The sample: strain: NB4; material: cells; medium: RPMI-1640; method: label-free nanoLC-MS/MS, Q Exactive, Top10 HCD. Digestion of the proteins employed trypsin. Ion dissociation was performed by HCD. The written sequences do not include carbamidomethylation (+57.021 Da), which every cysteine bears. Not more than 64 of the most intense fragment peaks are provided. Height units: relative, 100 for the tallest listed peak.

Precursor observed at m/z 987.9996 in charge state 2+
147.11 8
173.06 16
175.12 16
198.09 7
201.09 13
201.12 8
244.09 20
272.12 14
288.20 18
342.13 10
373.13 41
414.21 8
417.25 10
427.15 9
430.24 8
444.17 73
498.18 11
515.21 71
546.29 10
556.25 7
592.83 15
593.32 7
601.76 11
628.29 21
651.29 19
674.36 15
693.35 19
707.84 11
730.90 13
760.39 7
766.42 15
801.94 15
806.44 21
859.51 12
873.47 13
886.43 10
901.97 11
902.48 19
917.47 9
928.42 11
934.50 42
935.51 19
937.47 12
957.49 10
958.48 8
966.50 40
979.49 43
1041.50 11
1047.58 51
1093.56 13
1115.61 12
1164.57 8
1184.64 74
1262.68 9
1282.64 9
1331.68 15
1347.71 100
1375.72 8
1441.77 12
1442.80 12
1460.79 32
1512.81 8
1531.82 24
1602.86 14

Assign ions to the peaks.
173.06 → b1
175.12 → y1
201.09 → AE internal
244.09 → b2
272.12 → AEA internal
288.20 → y2
373.13 → b3
417.25 → y3
444.17 → b4
515.21 → b5
546.29 → y4
592.83 → y9++
628.29 → b6
674.36 → y10++
693.35 → y5
730.90 → y11++
766.42 → y12++
801.94 → y13++
806.44 → y6
901.97 → y15++
902.48 → y15++ 13C
917.47 → y7-NH3
928.42 → b8
934.50 → y7
979.49 → p-NH3++
1041.50 → b9
1047.58 → y8
1184.64 → y9
1282.64 → b11
1347.71 → y10
1460.79 → y11
1531.82 → y12
1602.86 → y13

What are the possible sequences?
[Carbamyl]-EAEAAIYHLQLFEELR [0.99]

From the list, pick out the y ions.
y1, y2, y3, y4, y5, y6, y7, y8, y9, y10, y11, y12, y13 and y15.

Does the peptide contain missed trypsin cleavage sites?
Zero.

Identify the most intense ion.
m/z: 1347.71 | Ion: y10 | Description: the last 10 residues (YHLQLFEELR), charge 1+

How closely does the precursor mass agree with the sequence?
Using the theoretical m/z of 987.9996, one obtains an error of 0.0 ppm.